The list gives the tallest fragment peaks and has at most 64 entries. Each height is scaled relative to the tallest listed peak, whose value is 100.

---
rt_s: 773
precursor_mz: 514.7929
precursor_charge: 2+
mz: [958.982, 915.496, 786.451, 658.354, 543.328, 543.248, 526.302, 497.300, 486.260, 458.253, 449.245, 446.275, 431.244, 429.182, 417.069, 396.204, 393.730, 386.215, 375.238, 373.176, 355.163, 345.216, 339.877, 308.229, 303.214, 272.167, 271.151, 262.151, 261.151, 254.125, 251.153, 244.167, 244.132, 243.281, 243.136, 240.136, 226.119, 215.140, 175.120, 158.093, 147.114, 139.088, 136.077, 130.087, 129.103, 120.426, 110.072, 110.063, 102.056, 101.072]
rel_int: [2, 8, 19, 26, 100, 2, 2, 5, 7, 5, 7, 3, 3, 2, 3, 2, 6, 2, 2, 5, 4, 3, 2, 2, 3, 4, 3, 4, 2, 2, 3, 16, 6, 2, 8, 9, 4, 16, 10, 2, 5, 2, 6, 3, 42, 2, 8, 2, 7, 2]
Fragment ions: y1 +R 175.12 | y2 +S 262.15 | y3 +L 375.24 | y4 +A 446.28 | y5 +P 543.33 | y5²⁺ 272.17 | y6 +D 658.35 | y7 +K 786.45 | y7²⁺ 393.73 | y8 +E 915.50 | y8²⁺ 458.25 | b2 +IE 243.14 | b4 +KD 486.26 | y1-NH3 158.09 | y5-NH3 526.30 | y8-H2O²⁺ 449.25 | a2 215.14 | int(KD) 244.13 | int(EKD-H2O) 355.16 | int(EKD) 373.18 | Imm-E 102.06
Suggested sequence: IEKDPALSR - near certain
Molecular formula: C44H77N13O15; Error: +4.9 ppm; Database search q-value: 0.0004; Cleavage: one end was not made by the enzyme

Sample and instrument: The sample originates from Saccharomyces cerevisiae. The sample: material: mitochondria; genotype: fmp40 deletion; method: Orbitrap Exploris 480, DDA positive mode. Protein cleavage by trypsin. The peptide ions were fragmented by HCD.